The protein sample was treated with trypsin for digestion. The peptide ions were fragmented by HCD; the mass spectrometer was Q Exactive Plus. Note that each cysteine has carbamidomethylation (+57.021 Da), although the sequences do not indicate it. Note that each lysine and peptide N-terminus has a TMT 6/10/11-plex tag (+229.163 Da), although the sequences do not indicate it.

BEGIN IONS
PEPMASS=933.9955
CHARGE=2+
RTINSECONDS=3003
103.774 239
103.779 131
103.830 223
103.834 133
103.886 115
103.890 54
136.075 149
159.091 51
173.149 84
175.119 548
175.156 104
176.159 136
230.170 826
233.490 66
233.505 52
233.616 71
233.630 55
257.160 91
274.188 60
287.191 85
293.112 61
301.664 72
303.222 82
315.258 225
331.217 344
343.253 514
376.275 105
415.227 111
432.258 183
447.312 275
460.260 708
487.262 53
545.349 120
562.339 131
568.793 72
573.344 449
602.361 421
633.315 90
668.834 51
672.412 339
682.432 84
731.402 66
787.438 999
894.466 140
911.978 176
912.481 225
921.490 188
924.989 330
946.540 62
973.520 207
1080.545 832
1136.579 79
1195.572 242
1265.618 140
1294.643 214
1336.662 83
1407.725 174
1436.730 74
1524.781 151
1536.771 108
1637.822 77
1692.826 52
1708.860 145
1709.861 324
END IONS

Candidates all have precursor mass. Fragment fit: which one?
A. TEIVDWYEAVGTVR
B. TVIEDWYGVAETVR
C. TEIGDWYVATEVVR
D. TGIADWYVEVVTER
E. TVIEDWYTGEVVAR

The answer is A.

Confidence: firm, 99%
Identified fragments: 175.119 is y_1 | 274.188 is y_2 | 432.258 is y_4 | 602.361 is y_6 | 731.402 is y_7 | 894.466 is y_8 | 1080.545 is y_9 | 1195.572 is y_10 | 1294.643 is y_11 | 1407.725 is y_12 | 1536.771 is y_13 | 331.217 is b_1 | 460.260 is b_2 | 573.344 is b_3 | 672.412 is b_4 | 787.438 is b_5 | 973.520 is b_6 | 1136.579 is b_7 | 1265.618 is b_8 | 1336.662 is b_9 | 257.160 is y_2-17 | 415.227 is y_4-17 | 303.222 is a_1 | 545.349 is a_3 | 924.989 is p-18^2 | 293.112 is internal YE | 136.075 is imm(Y) | 159.091 is imm(W) | 230.170 is whole tag